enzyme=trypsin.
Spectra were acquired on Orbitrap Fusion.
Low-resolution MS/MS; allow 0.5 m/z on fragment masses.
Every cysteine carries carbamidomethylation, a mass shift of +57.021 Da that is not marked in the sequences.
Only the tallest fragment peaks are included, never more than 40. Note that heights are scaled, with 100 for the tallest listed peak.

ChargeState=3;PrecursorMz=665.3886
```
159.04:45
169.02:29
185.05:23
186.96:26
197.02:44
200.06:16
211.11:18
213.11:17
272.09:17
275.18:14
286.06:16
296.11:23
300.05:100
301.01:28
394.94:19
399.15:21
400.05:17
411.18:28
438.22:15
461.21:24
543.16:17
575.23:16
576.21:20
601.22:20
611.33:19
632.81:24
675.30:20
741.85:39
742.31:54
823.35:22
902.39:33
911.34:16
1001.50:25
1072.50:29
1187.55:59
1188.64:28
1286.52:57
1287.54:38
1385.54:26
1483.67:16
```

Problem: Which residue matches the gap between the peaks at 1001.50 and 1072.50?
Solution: The spacing of 71.00 matches alanine (A), whose residue mass is 71.04.

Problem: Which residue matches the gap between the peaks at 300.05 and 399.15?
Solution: The residue mass of valine (V) is 99.07, which matches the gap of 99.10.

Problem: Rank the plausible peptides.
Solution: DALVLPVVDAVNIVDSVKK
Match confidence: very high

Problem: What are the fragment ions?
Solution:
a2: 159.04
b2-H2O: 169.02
b2: 186.96
b4 2+: 200.06
a3: 272.09
y2: 275.18
b3: 300.05
y7 2+: 394.94
b4: 399.15
y4: 461.21
y5: 576.21
y6: 675.30
y14 2+: 742.31
y8: 902.39
y9: 1001.50
y10: 1072.50
y11: 1187.55
y11 13C: 1188.64
y12: 1286.52
y12 13C: 1287.54

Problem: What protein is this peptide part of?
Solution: Glycosyltransferase-like (Tery_0631, Q118K1), residues 327 to 345.

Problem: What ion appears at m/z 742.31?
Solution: The ion observed at m/z 742.31 is y14 2+. It represents the last 14 residues (PVVDAVNIVDSVKK), charge 2+.

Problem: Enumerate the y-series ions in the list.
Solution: y2, y4, y5, y6, y7, y8, y9, y10, y11, y12 and y14.